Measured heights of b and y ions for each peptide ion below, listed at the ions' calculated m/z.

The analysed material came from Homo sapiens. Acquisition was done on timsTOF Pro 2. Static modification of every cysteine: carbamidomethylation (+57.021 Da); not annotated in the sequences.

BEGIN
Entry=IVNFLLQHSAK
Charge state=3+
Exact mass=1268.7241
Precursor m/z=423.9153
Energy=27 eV
No. Mass I Ion
1 1057.579 413 y9
2 943.536 419 y8
3 796.468 883 y7
4 683.383 648 y6
5 587.355 625 b5
6 570.299 536 y5
7 562.317 648 b10 2+
8 529.293 743 y9 2+
9 474.271 1000 b4
10 442.241 547 y4
11 327.203 682 b3
12 305.182 542 y3
END

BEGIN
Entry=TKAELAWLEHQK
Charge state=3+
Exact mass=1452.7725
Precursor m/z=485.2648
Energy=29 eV
No. Mass I Ion
1 1042.557 38 b9
2 1024.557 269 y8
3 911.473 358 y7
4 840.436 185 y6
5 800.430 373 b7
6 676.870 38 y11 2+
7 654.357 1000 y5
8 654.341 409 b11 2+
9 614.351 353 b6
10 612.822 563 y10 2+
11 590.311 338 b10 2+
12 543.314 581 b5
13 541.273 632 y4
14 456.240 439 y7 2+
15 430.230 147 b4
16 412.230 333 y3
17 301.187 333 b3
END

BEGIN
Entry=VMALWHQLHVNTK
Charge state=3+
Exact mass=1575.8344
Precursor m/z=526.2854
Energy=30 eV
No. Mass I Ion
1 1275.696 353 y10
2 976.532 520 y8
3 866.434 331 b7
4 839.473 309 y7
5 739.390 604 y12 2+
6 711.415 415 y6
7 673.870 520 y11 2+
8 638.352 520 y10 2+
9 601.317 462 b5
10 598.331 451 y5
11 581.809 836 y9 2+
12 488.770 1000 y8 2+
13 362.203 760 y3
14 302.153 582 b3
15 231.116 575 b2
END

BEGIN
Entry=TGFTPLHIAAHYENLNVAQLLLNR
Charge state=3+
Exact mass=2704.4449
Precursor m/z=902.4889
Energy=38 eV
No. Mass I Ion
1 1146.605 628 b11
2 1096.068 714 b20 2+
3 1040.621 249 y9
4 919.997 600 y16 2+
5 890.444 1000 b16 2+
6 867.472 41 b8
7 848.960 698 y14 2+
8 833.423 41 b15 2+
9 827.510 367 y7
10 756.473 343 y6
11 719.859 682 b13 2+
12 655.338 547 b12 2+
13 628.414 375 y5
14 573.806 661 b11 2+
15 469.758 829 b9 2+
16 407.193 567 b4
17 402.246 380 y3
18 314.711 229 y5 2+
19 306.145 302 b3
20 289.162 465 y2
END

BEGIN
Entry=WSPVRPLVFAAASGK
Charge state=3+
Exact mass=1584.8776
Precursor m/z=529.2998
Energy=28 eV
No. Mass I Ion
1 836.478 224 b7
2 720.393 227 b14 2+
3 700.406 458 y14 2+
4 656.890 1000 y13 2+
5 651.346 281 y7
6 558.830 246 y11 2+
7 504.278 438 y6
8 433.241 394 y5
END

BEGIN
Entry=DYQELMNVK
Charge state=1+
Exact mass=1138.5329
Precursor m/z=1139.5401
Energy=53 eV
No. Mass I Ion
1 1024.513 434 y8
2 993.435 1000 b8
3 894.366 775 b7
4 861.450 332 y7
5 780.323 600 b6
6 733.391 668 y6
7 649.283 688 b5
8 604.349 561 y5
9 536.199 639 b4
10 491.265 683 y4
11 407.156 585 b3
12 360.224 824 y3
END